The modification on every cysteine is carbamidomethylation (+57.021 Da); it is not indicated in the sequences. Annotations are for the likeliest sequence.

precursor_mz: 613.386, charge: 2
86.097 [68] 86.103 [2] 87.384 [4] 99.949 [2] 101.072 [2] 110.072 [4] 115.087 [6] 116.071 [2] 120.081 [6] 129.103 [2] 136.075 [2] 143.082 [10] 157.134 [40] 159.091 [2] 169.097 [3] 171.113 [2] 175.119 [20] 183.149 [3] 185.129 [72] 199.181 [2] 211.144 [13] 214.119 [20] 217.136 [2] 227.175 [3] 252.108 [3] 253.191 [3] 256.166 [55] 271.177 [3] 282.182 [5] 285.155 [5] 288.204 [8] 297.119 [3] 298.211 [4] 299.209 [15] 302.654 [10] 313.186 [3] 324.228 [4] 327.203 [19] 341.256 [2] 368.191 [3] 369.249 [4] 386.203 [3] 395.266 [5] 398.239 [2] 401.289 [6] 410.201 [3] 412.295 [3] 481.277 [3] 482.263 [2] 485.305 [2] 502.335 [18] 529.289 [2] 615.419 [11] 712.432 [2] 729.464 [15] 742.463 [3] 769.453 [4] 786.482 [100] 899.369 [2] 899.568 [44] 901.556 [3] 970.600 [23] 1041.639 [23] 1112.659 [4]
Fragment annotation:
| m/z | ion |
|---|---|
| 86.097 | imm. L/I |
| 115.087 | internal AA-CO |
| 143.082 | internal AA |
| 157.134 | a2 |
| 171.113 | internal LG |
| 175.119 | y1 |
| 185.129 | b2 |
| 199.181 | internal II-CO |
| 214.119 | internal AAA |
| 227.175 | internal II |
| 256.166 | b3 |
| 271.177 | y2-NH3 |
| 285.155 | internal LGN |
| 288.204 | y2 |
| 299.209 | a4 |
| 313.186 | internal AALG |
| 327.203 | b4 |
| 386.203 | internal GNLT |
| 398.239 | internal LGNL |
| 401.289 | y3 |
| 485.305 | y4-NH3 |
| 502.335 | y4 |
| 615.419 | y5 |
| 712.432 | y6-NH3 |
| 729.464 | y6 |
| 769.453 | y7-NH3 |
| 786.482 | y7 |
| 899.568 | y8 |
| 970.600 | y9 |
| 1041.639 | y10 |
Proposed peptide: LAAALGNLTIIR (0.99)
Calculated mass: 1224.7554 Da
Explained intensity: 83%
Cleavages seen: 10 of 11
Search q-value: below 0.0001
Protein's organism: Echinococcus multilocularis
Neutral mass: 1224.757 Da

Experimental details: Organism: Echinococcus multilocularis. Sample details: material: metacestode vesicle tissue; method: nanoLC C18, Q Exactive, data-dependent label-free. Digestion: trypsin. Tandem mass spectra were obtained by HCD.